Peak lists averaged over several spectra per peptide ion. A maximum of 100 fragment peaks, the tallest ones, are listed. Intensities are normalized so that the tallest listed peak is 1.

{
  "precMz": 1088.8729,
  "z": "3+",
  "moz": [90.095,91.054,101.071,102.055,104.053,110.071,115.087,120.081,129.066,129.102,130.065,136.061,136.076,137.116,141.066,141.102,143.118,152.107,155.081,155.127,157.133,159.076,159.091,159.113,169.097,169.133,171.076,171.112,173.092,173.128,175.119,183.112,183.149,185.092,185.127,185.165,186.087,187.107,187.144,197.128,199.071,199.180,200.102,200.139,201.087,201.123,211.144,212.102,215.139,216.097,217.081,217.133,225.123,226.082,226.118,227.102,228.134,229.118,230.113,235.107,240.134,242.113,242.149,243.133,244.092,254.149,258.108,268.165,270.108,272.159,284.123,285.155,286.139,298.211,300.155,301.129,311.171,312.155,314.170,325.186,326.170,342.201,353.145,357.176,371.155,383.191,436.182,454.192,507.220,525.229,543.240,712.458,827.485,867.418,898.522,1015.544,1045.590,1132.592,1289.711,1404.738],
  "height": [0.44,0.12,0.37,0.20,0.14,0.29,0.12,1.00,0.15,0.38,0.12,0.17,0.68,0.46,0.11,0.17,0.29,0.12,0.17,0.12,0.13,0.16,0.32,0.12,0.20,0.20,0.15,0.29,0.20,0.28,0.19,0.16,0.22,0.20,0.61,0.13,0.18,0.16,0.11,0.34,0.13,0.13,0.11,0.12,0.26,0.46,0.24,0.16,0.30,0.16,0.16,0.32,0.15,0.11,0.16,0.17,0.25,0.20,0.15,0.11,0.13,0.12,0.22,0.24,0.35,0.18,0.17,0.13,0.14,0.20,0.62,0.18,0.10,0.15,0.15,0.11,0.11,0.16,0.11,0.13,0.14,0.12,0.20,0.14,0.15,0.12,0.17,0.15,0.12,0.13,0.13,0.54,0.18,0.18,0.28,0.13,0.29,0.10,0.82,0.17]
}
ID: GINESDMVLM(ox)PDASTAVIDPFFADSTLIIR(+10)
How sure: about even, 45%
Next best: GINESDM(ox)VLMPDASTAVIDPFFADSTLIIR(+10) (about even, 45%)
Too few site-determining ions to place the modification firmly.
Protein's organism: Escherichia coli
Interpreted peaks, assuming the first:
102.06  immonium E
104.05  immonium M
120.08  immonium F
143.12  a2
171.11  b2
185.13  y1
254.15  internal TAV-H2O
272.16  internal TAV
284.12  internal PDA
285.16  b3
298.21  y2
326.17  internal IDP
357.18  internal INE
371.16  internal PDAS
507.22  internal DPFF
543.24  internal PDASTA
712.46  y6
827.49  y7
898.52  y8
1045.59  y9
1289.71  y11
1404.74  y12

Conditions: Source organism: Escherichia coli. Precursors were fragmented using HCD.